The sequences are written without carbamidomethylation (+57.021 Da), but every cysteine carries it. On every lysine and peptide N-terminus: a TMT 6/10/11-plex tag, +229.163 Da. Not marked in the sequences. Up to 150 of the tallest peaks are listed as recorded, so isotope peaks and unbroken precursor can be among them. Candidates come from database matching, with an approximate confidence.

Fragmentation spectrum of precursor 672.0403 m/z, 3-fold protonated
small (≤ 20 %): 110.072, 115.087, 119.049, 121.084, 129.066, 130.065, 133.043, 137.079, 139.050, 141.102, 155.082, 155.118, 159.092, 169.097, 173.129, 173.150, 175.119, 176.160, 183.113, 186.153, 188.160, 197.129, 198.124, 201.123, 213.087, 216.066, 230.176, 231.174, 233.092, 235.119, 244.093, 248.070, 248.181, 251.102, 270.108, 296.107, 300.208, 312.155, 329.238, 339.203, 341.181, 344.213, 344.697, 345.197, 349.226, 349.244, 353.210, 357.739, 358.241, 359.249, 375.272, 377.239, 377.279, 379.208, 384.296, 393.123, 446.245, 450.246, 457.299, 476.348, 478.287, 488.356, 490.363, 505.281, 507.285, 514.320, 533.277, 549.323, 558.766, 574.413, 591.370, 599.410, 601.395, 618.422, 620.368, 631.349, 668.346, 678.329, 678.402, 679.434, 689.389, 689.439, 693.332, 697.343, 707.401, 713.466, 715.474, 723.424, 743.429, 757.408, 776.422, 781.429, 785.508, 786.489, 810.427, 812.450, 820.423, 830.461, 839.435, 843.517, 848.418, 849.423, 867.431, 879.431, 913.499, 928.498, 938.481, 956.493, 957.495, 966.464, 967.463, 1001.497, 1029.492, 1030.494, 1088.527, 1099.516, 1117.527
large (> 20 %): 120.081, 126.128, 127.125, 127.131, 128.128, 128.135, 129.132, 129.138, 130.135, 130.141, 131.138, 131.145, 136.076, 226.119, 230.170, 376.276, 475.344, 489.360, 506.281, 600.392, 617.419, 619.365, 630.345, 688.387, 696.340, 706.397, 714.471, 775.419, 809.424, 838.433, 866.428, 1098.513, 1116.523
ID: FELSCYSLAPQIK
Conf.: 0.99
Lower-ranked matches: -
Modified residues: only the fixed ones
Chemical formula: C87[13C]8H150N18[15N]2O25S
Monoisotopic mass: 2013.1011 Da
Cleavages seen: 12 of 12
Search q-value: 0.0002
Observed mass: 2013.099 Da
Fragment matches: y4 714.471, y1 376.276, imm. Y 136.076, tag reporter 126.128, y2 489.360, b2 506.281, tag ion 230.170, tag reporter 131.145, b5 866.428, b3 619.365, b4 706.397, b7-H2O 1098.513, tag reporter 129.138, tag reporter 130.135, tag reporter 127.131, tag reporter 128.135, tag reporter 129.132, int PQ 226.119, imm. F 120.081, tag reporter 128.128, tag reporter 131.138, tag reporter 127.125, y3 617.419, b4-H2O 688.387, a5 838.433, tag reporter 130.141, y3-NH3 600.392, b7 1116.523, imm. C(cam) 133.043, b6 1029.492, y4+i 715.474, b7-H2O+i 1099.516, y4²⁺ 357.739, b1 377.239, b5-H2O 848.418, b5+i 867.431, a6 1001.497, int PQ-CO 198.124, y5 785.508, b3+i 620.368, b4+i 707.401, b2+i 507.285, a7 1088.527, y1+i 377.279, a3 591.370, int LS-CO 173.129, b7+i 1117.527, y2+i 490.363, y4-NH3²⁺ 349.226, a2 478.287, a5+i 839.435, a4 678.402, int LS 201.123, int YS-H2O 233.092, y3+i 618.422, a1 349.244, b4-H2O+i 689.389, int AP-CO 141.102, y3-H2O 599.410, b6+i 1030.494, int AP 169.097, int YS 251.102, y4²⁺+i 358.241, int LS-H2O 183.113, imm. Y+i 137.079, int PQI 339.203, b5-H2O+i 849.423, tag ion+i 231.174, y1-NH3 359.249, y3-NH3+i 601.395, imm. F+i 121.084, int SC 248.070

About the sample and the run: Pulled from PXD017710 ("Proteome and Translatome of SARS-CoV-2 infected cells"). This sample is of Homo sapiens origin. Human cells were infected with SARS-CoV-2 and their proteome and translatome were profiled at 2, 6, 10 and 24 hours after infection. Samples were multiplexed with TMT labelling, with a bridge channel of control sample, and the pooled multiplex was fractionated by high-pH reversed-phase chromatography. Recorded for this sample: run type: fraction series; material: cells; fraction: 6. Protein digestion was performed with trypsin. Which instrument and fragmentation? Q Exactive HF and HCD.